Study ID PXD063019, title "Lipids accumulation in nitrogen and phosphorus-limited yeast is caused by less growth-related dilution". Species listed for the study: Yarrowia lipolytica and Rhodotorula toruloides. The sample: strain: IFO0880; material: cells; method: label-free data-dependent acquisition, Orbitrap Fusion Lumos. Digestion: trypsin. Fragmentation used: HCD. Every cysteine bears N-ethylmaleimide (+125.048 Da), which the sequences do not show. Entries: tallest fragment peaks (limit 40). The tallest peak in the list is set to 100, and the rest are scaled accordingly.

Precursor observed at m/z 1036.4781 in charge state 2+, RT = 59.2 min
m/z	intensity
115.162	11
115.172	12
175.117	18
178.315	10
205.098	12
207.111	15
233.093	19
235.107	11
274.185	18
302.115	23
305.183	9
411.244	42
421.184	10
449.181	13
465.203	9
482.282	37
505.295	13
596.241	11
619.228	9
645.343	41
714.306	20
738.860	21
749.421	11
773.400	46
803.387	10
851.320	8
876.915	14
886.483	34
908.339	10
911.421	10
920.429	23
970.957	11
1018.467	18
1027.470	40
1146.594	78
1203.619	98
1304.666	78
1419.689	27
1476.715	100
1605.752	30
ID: MTSFEGDTGPYLQYAHVR
Est. probability: 99%
PTMs: none; Chemical formula: C92H134N24O29S; Calculated mass: 2070.9469 Da; Mass error: -2.5 ppm; Backbone bonds with an ion: 16 of 17; Residues whose order the peaks leave open: P10-Y11
Peak labels:
115.162	11	n/a
115.172	12	n/a
175.117	18	y1
178.315	10	n/a
205.098	12	a2
207.111	15	internal-SF-CO
233.093	19	b2
235.107	11	internal-SF
274.185	18	y2
302.115	23	b3-H2O
305.183	9	n/a
411.244	42	y3
421.184	10	n/a
449.181	13	b4-H2O
465.203	9	n/a
482.282	37	y4
505.295	13	n/a
596.241	11	b5
619.228	9	n/a
645.343	41	y5
714.306	20	n/a
738.860	21	y13(2+)
749.421	11	n/a
773.400	46	y6
803.387	10	y14(2+)
851.320	8	b8-H2O
876.915	14	y15(2+)
886.483	34	y7
908.339	10	b9-H2O
911.421	10	y16-H2O(2+)
920.429	23	y16(2+)
970.957	11	y17(2+)
1018.467	18	n/a
1027.470	40	p-H2O(2+)
1146.594	78	y9
1203.619	98	y10
1304.666	78	y11
1419.689	27	y12
1476.715	100	y13
1605.752	30	y14